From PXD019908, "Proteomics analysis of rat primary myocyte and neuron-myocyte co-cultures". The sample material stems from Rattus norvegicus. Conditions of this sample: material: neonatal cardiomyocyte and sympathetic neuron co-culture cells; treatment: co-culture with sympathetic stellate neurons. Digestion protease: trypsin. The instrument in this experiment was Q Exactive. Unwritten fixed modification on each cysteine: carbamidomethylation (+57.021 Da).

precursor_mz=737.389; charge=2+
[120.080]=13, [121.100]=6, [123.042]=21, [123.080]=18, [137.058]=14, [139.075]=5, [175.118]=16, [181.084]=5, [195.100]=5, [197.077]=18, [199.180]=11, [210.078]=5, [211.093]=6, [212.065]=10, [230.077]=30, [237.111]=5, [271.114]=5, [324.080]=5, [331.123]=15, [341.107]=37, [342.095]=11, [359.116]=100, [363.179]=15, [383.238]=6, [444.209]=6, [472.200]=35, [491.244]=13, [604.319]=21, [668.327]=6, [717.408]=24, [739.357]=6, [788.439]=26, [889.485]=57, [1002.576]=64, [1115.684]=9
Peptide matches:
1. [+27.9949]-SNEILTAIIQGMR | 0.90
Modifications: formylation on the N-terminus
Formula: C62H108N18O21S
Calculated mass: 1472.7657 Da
Intensity explained: 76%
Bonds covered: 10 of 12
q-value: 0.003
From protein: Importin subunit beta-1 (Kpnb1, P52296)
Neutral mass: 1472.763 Da
Stretches of unproven order: S1-N2, G11-M12
Fragment matches: y1 175.118 | b2-H2O 212.065 | b2 230.077 | a3 331.123 | b3-H2O 341.107 | b3-NH3 342.095 | b3 359.116 | y3 363.179 | a4 444.209 | b4 472.200 | y4 491.244 | y5 604.319 | b6-H2O 668.327 | y6 717.408 | b7-H2O 739.357 | y7 788.439 | y8 889.485 | y9 1002.576